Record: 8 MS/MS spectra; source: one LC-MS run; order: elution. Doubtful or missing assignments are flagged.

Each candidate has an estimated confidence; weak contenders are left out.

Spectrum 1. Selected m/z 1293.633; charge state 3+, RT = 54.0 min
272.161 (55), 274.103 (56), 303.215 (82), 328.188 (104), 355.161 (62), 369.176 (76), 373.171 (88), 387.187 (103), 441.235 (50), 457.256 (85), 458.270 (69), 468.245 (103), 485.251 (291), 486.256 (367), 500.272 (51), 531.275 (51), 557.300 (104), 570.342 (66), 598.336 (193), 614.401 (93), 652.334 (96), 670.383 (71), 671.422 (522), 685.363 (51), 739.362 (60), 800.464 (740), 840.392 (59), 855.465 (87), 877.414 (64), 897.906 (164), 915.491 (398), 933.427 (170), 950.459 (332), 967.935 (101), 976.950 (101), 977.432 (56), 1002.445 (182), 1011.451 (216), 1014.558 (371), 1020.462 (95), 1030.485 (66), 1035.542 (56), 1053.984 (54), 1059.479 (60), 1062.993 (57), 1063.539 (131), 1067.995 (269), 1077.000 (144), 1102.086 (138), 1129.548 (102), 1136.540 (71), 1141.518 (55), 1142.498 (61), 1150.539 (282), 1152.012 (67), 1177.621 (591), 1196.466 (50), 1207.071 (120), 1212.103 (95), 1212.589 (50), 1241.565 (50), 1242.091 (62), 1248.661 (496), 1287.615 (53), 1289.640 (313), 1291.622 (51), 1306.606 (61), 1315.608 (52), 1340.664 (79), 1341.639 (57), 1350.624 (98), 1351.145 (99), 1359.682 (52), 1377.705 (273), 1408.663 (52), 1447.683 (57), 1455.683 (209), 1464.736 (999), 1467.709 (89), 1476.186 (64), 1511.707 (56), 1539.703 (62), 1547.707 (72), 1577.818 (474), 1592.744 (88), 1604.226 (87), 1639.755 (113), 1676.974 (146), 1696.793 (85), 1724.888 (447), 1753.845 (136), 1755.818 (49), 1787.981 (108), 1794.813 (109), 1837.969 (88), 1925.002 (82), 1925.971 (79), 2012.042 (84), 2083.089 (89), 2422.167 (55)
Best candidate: VLDSAIANAAHNYDHSDASSLFISEAYVDEGPTLKR picked at isotope +2
Conf.: almost certain
Alternative assignments: none in contention
Elemental formula: C169H258N46O59; Matched intensity: 68%; Bonds covered: 27 of 35; Taxon: Streptomyces peucetius
Peak annotations:
272.161,internal SAI
274.103,internal DSA
303.215,y2
328.188,b3
387.187,internal LDSA
468.245,b5-H2O
486.256,b5
614.401,y5
670.383,b7
671.422,y6
800.464,y7
840.392,b16(2+)
855.465,b9
897.906,b17(2+)
915.491,y8
933.427,b18(2+)
967.935,b19-H2O(2+)
976.950,b19(2+)
1011.451,b20-H2O(2+)
1014.558,y9
1020.462,b20(2+)
1063.539,b11
1067.995,b21-H2O(2+)
1077.000,b21(2+)
1141.518,b22-H2O(2+)
1150.539,b22(2+)
1177.621,y10
1207.071,b23(2+)
1242.091,b24-NH3(2+)
1248.661,y11
1306.606,b25-NH3(2+)
1340.664,b13
1341.639,b26-H2O(2+)
1350.624,b26(2+)
1359.682,y12-H2O
1377.705,y12
1455.683,b14
1464.736,y13
1476.186,y26(2+)
1511.707,y27(2+)
1577.818,y14
1592.744,b15
1639.755,y30(2+)
1724.888,y15
1794.813,b17
1837.969,y16
1925.002,y17
2012.042,y18
2083.089,y19
2422.167,y22

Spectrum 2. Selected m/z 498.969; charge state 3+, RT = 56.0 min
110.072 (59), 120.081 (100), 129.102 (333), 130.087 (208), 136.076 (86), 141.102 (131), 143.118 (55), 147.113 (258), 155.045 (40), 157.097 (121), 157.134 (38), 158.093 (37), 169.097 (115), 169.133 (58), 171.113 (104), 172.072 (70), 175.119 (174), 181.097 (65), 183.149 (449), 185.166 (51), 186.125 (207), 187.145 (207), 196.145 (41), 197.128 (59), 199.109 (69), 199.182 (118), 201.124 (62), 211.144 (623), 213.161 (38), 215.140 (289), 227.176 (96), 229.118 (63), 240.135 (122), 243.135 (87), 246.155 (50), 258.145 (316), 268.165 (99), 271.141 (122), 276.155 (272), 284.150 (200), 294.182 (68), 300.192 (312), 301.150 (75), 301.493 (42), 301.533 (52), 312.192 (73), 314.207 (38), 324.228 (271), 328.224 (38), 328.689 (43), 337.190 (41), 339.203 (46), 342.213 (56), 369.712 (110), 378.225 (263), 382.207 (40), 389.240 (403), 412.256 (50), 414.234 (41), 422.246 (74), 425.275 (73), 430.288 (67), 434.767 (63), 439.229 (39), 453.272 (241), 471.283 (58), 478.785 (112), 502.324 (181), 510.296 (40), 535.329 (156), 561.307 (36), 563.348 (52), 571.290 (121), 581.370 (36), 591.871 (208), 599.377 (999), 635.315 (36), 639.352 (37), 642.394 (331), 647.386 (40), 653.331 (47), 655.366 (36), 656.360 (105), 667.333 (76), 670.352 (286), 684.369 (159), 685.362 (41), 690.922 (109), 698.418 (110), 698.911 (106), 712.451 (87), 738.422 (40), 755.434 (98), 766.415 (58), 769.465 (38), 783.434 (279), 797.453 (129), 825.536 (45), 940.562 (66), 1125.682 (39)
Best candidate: VGNVK(+57.02)DLLPLLEK
Conf.: highly likely
Alternative assignments: none in contention
Elemental formula: C68H119N17O20; Matched intensity: 40%; Bonds covered: 12 of 12; Taxon: Streptomyces peucetius
Peak annotations:
129.102,a2
130.087,y1-NH3
147.113,y1
157.097,b2
258.145,y2-H2O
271.141,b3
276.155,y2
300.192,y5(2+)
324.228,internal LLP
389.240,y3
414.234,internal K(+57.02)DL
453.272,internal PLLE
502.324,y4
563.348,y9(2+)
581.370,y5-H2O
599.377,y5
653.331,b6-NH3
670.352,b6
698.418,y12(2+)
766.415,b7-NH3
783.434,b7
825.536,y7
940.562,y8
1125.682,y9

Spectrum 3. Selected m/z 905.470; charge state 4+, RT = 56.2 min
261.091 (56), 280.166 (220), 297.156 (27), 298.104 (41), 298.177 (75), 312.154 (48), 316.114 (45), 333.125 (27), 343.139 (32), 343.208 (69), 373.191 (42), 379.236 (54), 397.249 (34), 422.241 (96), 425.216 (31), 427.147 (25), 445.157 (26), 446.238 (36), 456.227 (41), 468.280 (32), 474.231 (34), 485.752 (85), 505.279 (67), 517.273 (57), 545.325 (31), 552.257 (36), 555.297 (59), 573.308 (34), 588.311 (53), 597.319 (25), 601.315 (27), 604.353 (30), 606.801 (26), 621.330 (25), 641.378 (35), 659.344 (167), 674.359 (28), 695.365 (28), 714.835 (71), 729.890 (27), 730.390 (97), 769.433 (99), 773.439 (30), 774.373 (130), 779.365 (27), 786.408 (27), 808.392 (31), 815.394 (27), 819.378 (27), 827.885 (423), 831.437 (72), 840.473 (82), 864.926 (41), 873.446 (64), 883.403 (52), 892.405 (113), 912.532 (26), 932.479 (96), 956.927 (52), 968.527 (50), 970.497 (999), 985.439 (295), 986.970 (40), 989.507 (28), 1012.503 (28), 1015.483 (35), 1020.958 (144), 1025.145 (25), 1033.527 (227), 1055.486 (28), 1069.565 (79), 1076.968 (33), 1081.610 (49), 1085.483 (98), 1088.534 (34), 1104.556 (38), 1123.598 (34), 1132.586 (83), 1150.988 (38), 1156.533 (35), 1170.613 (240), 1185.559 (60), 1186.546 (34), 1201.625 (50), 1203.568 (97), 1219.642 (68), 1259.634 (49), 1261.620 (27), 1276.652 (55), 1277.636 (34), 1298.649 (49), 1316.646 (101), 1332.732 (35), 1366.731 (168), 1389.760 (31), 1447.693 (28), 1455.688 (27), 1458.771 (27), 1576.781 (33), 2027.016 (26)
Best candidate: IVC(+57.02)TVTGN(+0.98)GLKDPDWAVAGAPQPVTVPVDAAAAAER picked at isotope +1
Conf.: highly likely
Alternative assignments: none in contention
Elemental formula: C158H253N43O52S; Matched intensity: 40%; Bonds covered: 16 of 35; Taxon: Streptomyces peucetius
Peak annotations:
280.166,internal PVT-H2O
297.156,internal APQ
298.177,internal PVT
312.154,internal PVD
373.191,b3
422.241,internal PQPV
446.238,y4
456.227,b4-H2O
485.752,y10(2+)
517.273,y5
555.297,b5-H2O
573.308,b5
588.311,y6
659.344,y7
674.359,b6
774.373,y8
864.926,b16(2+)
873.446,y9
970.497,y10
1069.565,y11
1170.613,y12
1259.634,b12
1366.731,y14
2027.016,b20

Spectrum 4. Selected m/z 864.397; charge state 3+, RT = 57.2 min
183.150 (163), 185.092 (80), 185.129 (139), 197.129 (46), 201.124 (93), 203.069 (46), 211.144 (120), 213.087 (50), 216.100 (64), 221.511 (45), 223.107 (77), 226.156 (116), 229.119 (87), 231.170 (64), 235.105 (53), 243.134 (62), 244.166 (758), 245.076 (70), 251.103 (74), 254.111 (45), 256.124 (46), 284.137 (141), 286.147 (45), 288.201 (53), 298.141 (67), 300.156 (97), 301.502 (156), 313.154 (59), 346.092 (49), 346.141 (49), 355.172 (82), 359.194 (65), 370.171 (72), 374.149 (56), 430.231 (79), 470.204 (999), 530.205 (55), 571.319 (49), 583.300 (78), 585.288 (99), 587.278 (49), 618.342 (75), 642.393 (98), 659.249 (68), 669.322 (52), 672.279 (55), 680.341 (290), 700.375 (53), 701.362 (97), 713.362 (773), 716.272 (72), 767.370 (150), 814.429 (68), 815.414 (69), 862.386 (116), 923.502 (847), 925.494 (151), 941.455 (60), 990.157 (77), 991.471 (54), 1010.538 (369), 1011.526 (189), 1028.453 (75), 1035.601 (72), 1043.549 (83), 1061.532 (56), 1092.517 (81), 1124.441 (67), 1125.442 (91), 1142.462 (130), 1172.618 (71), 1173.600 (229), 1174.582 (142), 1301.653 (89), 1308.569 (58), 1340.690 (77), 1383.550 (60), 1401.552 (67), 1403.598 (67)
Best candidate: ALDN(+0.98)DEGPNTGGM(+15.99)GAYSPLPWADPK picked at isotope +1
Conf.: about even
Alternative assignments: ALDDDEGPNTGGM(+15.99)GAYSPLPWADPK picked at isotope +1 (less likely); ALDNDEGPNTGGM(+15.99)GAYSPLPWADPK picked at isotope +2 (less likely)
Peak annotations, taking the likeliest candidate:
185.129,b2
216.100,internal TGG
226.156,y2-H2O
244.166,y2
300.156,b3
313.154,internal PNT
359.194,y3
370.171,internal GPNT
430.231,y4
470.204,internal PWAD
530.205,b5
659.249,b6
680.341,internal PLPWAD
713.362,y6
716.272,b7
923.502,y8
1010.538,y9
1124.441,b12-H2O
1125.442,b12-NH3
1142.462,b12
1173.600,y10
1301.653,y12

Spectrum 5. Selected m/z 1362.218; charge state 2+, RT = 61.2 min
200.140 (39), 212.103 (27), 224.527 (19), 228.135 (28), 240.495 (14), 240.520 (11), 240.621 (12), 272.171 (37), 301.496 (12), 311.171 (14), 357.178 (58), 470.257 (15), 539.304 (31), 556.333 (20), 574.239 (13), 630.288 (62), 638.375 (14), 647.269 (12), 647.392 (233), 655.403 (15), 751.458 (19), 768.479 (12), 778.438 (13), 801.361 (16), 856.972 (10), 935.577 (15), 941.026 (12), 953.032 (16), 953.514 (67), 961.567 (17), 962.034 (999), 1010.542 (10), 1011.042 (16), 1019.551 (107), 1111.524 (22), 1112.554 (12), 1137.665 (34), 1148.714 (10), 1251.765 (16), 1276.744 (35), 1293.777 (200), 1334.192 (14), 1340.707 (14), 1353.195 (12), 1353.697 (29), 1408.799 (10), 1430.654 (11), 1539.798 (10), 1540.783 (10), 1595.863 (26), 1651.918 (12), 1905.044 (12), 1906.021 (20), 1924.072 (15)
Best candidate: (+57.02)-GIEITDDPNVGFDGANVALLVGARPR
Conf.: more likely than not
Alternative assignments: none in contention
Peak annotations:
200.140,a2
212.103,internal PN
228.135,b2
272.171,y2
311.171,internal PNV
357.178,b3
470.257,b4
539.304,y5-NH3
556.333,y5
630.288,internal PNVGFD
638.375,y6-NH3
647.392,y13(2+)
655.403,y6
751.458,y7-NH3
768.479,y7
778.438,y15(2+)
801.361,b7
935.577,y9-NH3
953.032,y19-H2O(2+)
953.514,y19-NH3(2+)
962.034,y19(2+)
1010.542,y20-H2O(2+)
1011.042,y20-NH3(2+)
1019.551,y20(2+)
1111.524,b10
1276.744,y13-NH3
1293.777,y13
1353.195,p-H2O(2+)
1353.697,p-NH3(2+)
1408.799,y14
1430.654,b13
1595.863,y16-NH3
1905.044,y19-H2O
1906.021,y19-NH3

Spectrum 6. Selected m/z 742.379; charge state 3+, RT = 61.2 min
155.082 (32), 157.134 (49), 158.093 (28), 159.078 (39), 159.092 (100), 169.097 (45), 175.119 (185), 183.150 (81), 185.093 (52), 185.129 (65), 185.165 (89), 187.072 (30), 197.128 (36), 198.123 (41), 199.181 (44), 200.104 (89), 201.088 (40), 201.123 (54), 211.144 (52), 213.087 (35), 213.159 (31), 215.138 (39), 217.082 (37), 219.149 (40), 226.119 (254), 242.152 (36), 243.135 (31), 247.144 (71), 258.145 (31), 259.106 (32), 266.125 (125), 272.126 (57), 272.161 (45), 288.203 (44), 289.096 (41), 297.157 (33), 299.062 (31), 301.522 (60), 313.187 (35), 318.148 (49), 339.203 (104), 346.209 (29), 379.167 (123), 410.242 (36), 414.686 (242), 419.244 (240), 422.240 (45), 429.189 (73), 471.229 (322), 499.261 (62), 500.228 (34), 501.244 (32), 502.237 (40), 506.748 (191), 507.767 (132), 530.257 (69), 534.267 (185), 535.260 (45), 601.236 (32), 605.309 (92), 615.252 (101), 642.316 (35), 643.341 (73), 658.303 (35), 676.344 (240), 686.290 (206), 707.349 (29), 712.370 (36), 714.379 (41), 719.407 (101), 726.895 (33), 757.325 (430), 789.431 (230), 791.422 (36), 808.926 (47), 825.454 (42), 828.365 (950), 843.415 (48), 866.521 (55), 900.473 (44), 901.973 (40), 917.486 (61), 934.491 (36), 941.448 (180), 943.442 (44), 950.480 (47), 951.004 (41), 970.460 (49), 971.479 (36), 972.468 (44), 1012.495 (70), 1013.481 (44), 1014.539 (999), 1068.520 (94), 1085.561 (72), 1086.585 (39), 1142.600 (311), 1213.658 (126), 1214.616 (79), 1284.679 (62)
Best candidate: (+57.02)-AHYADAAALAAGAPQLAADMLR
Conf.: more likely than not
Alternative assignments: none in contention
Peak annotations:
157.134,internal AL-CO
158.093,y1-NH3
159.078,internal AD-CO
169.097,internal AP
175.119,y1
185.129,internal AL
187.072,internal AD
198.123,internal PQ-CO
200.104,internal AAG
226.119,internal PQ
242.152,internal QL
266.125,b2
288.203,y2
297.157,internal APQ
313.187,internal QLA
339.203,internal PQL
379.167,b7(2+)
410.242,internal APQL
414.686,b8(2+)
419.244,y3
429.189,b3
471.229,b9(2+)
499.261,y9-NH3(2+)
500.228,b4
506.748,b10(2+)
534.267,y4
605.309,y5
615.252,b5
676.344,y6
686.290,b6
757.325,b7
789.431,y7
828.365,b8
917.486,y8
941.448,b9
1012.495,b10
1014.539,y9
1142.600,y11
1284.679,y13

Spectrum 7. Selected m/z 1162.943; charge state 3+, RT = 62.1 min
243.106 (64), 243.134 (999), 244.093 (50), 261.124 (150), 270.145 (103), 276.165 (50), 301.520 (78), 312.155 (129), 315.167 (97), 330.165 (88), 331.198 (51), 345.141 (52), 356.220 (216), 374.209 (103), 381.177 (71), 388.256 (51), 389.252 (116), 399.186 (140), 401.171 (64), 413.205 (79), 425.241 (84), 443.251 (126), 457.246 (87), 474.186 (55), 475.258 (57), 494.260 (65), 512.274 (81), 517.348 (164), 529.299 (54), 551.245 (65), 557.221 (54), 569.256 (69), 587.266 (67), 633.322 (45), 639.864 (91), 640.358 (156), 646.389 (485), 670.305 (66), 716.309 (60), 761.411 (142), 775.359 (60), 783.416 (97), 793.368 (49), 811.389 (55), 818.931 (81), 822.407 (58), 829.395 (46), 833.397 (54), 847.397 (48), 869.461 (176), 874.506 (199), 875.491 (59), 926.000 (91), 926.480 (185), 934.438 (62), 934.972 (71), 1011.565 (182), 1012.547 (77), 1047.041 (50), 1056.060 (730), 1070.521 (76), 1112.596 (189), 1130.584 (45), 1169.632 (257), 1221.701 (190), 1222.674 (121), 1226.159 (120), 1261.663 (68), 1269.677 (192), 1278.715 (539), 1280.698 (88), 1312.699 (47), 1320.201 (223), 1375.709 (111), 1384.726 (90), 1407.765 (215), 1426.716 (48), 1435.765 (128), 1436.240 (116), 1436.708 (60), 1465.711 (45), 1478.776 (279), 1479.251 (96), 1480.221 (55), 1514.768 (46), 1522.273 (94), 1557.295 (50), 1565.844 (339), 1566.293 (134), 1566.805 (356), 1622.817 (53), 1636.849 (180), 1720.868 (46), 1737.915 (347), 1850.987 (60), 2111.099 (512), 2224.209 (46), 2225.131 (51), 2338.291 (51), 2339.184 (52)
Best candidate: IELSSSTETSINLPYITASAEGPLHLDEKLTR picked at isotope +1
Conf.: almost certain
Alternative assignments: none in contention
Elemental formula: C152H249N39O54; Matched intensity: 70%; Bonds covered: 25 of 31; Taxon: Streptomyces peucetius
Peak annotations:
243.134,b2
261.124,internal PY
276.165,y2
312.155,internal ELS-H2O
315.167,internal SIN
330.165,internal ELS
345.141,internal SAEG
356.220,b3
374.209,internal LPY
389.252,y3
425.241,b4-H2O
443.251,b4
475.258,internal PYIT
512.274,b5-H2O
517.348,y4
633.322,internal PYITAS
639.864,y11(2+)
646.389,y5
761.411,y6
783.416,y14(2+)
818.931,y15(2+)
829.395,b8-H2O
847.397,b8
869.461,y16(2+)
874.506,y7
926.000,y17(2+)
1011.565,y8
1047.041,y19-H2O(2+)
1056.060,y19(2+)
1112.596,y20(2+)
1169.632,y21(2+)
1221.701,y10
1226.159,y22(2+)
1269.677,y23(2+)
1278.715,y11
1320.201,y24(2+)
1375.709,b13
1384.726,y25(2+)
1407.765,y12
1426.716,y26-NH3(2+)
1478.776,y13
1522.273,y28(2+)
1557.295,y29-NH3(2+)
1565.844,y14
1636.849,y15
1720.868,y16-NH3
1737.915,y16
1850.987,y17
2111.099,y19
2224.209,y20

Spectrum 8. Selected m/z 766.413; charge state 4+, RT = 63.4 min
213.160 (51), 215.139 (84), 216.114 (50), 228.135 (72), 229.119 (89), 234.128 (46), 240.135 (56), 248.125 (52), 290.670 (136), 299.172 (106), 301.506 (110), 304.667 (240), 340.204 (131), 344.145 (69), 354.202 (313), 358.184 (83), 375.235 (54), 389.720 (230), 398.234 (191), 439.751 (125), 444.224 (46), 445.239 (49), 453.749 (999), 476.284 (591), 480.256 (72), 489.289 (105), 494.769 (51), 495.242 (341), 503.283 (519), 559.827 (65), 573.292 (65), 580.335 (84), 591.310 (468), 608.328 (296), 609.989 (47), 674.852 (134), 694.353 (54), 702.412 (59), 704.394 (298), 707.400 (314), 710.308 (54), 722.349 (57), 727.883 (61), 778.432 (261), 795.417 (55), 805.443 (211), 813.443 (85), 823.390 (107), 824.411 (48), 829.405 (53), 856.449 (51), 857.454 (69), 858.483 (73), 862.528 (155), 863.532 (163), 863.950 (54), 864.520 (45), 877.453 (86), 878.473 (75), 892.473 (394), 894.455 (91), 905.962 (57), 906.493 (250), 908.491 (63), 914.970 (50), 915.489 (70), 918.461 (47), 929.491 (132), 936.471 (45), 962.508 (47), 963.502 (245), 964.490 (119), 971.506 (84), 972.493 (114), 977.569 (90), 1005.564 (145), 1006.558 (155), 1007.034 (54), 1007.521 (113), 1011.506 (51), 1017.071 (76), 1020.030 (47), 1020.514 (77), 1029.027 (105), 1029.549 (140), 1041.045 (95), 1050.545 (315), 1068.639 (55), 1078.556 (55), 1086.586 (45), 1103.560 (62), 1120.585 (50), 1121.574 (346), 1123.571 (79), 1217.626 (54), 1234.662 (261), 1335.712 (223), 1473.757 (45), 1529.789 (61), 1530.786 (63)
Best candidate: SNRHIVAQVIDDIAGHTLASASTLDTSIR picked at isotope +1
Conf.: highly likely
Alternative assignments: none in contention
Elemental formula: C129H217N41O45; Matched intensity: 72%; Bonds covered: 23 of 28; Taxon: Streptomyces peucetius
Peak annotations:
213.160,internal IV
215.139,internal TL
228.135,internal QV
229.119,internal ID
248.125,b4(2+)
299.172,internal VAQ
304.667,b5(2+)
344.145,internal IDD
354.202,b6(2+)
358.184,b3
375.235,y3
389.720,b7(2+)
445.239,b8-NH3(2+)
453.749,b8(2+)
476.284,y4
494.769,b9-NH3(2+)
495.242,b4
503.283,b9(2+)
559.827,b10(2+)
580.335,a5
591.310,y5
608.328,b5
609.989,b17(3+)
674.852,b12(2+)
704.394,y6
707.400,b6
727.883,y14-H2O(2+)
778.432,b7
795.417,b15(2+)
805.443,y7
857.454,y17(2+)
863.950,b16(2+)
892.473,y8
905.962,b17-NH3(2+)
906.493,b8
914.970,y18(2+)
962.508,b18-NH3(2+)
963.502,y9
972.493,y19(2+)
977.569,a9
1005.564,b9
1020.030,y20-H2O(2+)
1020.514,y20-NH3(2+)
1029.027,y20(2+)
1041.045,b20-H2O(2+)
1050.545,y10
1078.556,y21(2+)
1103.560,y11-H2O
1120.585,b22-NH3(2+)
1121.574,y11
1217.626,y12-NH3
1234.662,y12
1335.712,y13
1529.789,y15
1530.786,y15 M+1

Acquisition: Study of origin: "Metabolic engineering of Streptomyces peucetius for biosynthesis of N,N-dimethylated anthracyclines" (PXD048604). The sample was taken from Streptomyces peucetius subsp. caesius. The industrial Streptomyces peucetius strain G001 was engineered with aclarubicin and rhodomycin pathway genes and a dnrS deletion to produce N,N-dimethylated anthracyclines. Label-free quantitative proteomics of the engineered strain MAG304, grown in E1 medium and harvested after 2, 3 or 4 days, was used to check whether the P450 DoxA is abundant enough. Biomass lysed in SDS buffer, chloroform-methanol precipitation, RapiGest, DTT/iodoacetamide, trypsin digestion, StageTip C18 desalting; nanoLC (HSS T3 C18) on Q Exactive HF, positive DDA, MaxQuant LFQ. Proteins were cut into peptides with trypsin. Mass spectrometer Q Exactive HF, fragmentation HCD.